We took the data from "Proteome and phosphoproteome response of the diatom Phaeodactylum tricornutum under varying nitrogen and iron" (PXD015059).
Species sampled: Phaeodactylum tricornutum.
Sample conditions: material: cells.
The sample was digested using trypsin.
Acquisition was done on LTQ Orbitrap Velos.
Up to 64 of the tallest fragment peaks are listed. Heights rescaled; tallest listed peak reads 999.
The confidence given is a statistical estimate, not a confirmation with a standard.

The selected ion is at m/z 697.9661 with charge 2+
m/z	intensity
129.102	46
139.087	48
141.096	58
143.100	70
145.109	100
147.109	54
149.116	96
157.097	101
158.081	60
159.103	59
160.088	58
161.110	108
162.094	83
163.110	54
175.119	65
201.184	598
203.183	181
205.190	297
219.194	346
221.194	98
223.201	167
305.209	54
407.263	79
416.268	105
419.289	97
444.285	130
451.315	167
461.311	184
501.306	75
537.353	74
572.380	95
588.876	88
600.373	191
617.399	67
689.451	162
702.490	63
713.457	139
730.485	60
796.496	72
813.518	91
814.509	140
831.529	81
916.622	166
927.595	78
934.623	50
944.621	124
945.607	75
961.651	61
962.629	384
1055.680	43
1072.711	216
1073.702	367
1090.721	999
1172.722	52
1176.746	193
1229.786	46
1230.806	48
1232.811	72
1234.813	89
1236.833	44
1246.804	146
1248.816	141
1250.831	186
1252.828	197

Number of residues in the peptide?
7 residues long.

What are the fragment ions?
451.315 y1 +K(itraq8), 934.623 y6, 461.311 b1 +(itraq8)-R, 617.399 b3 +GV, 730.485 b4 +L, 831.529 b5 +T, 416.268 b5(2+), 944.621 b6 +L, 501.306 b2-NH3, 600.373 b3-NH3, 713.457 b4-NH3, 813.518 b5-H2O, 814.509 b5-NH3, 407.263 b5-H2O(2+), 927.595 b6-NH3, 702.490 a4, 916.622 a6, 689.451 precursor-NH3(2+), 305.209 cleaved tag

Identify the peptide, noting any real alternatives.
(itraq8)-RGVLTLK(itraq8)
How sure: fairly high

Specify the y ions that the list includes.
y1 and y6.

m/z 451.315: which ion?
The identity of the m/z 451.315 peak is y1: the last residue (K), charge 1+.

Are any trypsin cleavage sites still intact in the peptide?
1: after R1.

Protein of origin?
Actin (PTTT1_LOCUS22685, A0A8J9X3W5), residues 64 to 70; number of other genes with the same peptide: 2.